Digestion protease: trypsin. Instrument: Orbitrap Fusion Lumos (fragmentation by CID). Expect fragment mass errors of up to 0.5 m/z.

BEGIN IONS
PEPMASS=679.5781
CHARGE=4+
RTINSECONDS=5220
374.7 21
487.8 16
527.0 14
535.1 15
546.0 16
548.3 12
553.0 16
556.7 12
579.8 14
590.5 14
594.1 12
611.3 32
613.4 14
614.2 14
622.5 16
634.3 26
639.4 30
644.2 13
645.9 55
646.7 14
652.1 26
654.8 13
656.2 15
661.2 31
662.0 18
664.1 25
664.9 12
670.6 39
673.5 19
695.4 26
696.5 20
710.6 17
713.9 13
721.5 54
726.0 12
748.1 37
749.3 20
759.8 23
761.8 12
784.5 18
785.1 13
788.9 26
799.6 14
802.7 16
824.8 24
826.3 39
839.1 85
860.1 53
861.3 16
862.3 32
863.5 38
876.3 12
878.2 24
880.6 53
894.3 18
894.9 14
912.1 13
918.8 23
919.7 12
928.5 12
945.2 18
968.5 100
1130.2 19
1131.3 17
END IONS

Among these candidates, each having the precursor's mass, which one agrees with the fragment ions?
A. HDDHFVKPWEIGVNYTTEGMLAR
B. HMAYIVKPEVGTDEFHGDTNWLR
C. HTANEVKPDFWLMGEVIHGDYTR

The answer is C. Matched b and y ions by option: 9 for A, 8 for B and 22 for C.

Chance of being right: 99%
Matched peaks: 968.5 is y16 2+; 645.9 is y16 3+; 721.5 is b19 3+ or y18 3+; 860.1 is y22 3+; 826.3 is y21 3+; 748.1 is y6; 862.3 is y14 2+; 611.3 is y5; 639.4 is y11 2+; 788.9 is y13 2+; 652.1 is b6; 878.2 is b15 2+; 374.7 is y6 2+; 553.0 is b5; 861.3 is y7; 535.1 is b5-H2O; 594.1 is y5-NH3